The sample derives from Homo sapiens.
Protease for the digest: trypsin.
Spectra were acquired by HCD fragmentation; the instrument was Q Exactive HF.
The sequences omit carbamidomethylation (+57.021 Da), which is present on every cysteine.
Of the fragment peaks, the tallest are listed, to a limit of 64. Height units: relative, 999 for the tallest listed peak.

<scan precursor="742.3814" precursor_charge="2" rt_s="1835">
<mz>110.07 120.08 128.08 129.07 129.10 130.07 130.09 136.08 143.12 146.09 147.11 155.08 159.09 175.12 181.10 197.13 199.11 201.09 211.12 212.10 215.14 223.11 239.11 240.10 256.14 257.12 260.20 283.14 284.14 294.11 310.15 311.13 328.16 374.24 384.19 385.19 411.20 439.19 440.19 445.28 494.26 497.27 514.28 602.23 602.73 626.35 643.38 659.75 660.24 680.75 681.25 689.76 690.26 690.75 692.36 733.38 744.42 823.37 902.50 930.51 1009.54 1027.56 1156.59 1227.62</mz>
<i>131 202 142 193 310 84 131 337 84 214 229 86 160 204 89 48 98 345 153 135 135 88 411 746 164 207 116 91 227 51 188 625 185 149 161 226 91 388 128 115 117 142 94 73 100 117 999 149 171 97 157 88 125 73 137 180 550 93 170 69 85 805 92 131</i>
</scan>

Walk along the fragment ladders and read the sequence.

At charge 2+, a precursor m/z of 742.3814 gives a neutral mass of 1482.748 Da.

Starting from water plus a proton (19.018), the y series reads from the C-terminus:
y1 147.11: +128.09 = K
y2 260.20: +113.09 = L/I
y3 374.24: +114.04 = N
y4 445.28: +71.04 = A
y6 643.38: +198.10 = perhaps P + T (order unknown)
y7 744.42: +101.04 = T
y8 930.51: +186.09 = W
y9 1027.56: +97.05 = P
y10 1156.59: +129.03 = E
y11 1227.62: +71.03 = A
Remainder from the last y ion to MH+: 256.14 = perhaps K + Q, or Q + Q (order unknown)

We read the b series from the N-terminus, starting from a proton (1.007):
b2 257.12: +256.11 = a gap consistent with Q + Q
b3 328.16: +71.04 = A

Putting the steps together: {256.11}AEPWT{198.10}ANLK. This is not a full sequence. I and L are not distinguished.

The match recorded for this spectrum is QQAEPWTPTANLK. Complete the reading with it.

256.11: QQ, 256.117 by calculation
198.10: PT, 198.100 by calculation
Its calculated mass is 1482.747 Da, and the precursor gives 1482.748.

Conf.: confident
Peak assignments: y1 147.11; y2 260.20; y3 374.24; y4 445.28; y6 643.38; y7 744.42; y8 930.51; y9 1027.56; y9²⁺ 514.28; y10 1156.59; y11 1227.62; b2 257.12; b3 328.16; y1-H2O 129.10; y1-NH3 130.09; y6-NH3 626.35; y9-H2O 1009.54; b2-H2O 239.11; b2-NH3 240.10; b3-H2O 310.15; b3-NH3 311.13; b4-H2O 439.19; b7-H2O 823.37; p-H2O²⁺ 733.38; TP-H2O internal 181.10; TP internal 199.11; AE internal 201.09; PW-CO internal 256.14; PW internal 284.14; PTAN internal 384.19; PWT internal 385.19; PTANL internal 497.27; imm W 159.09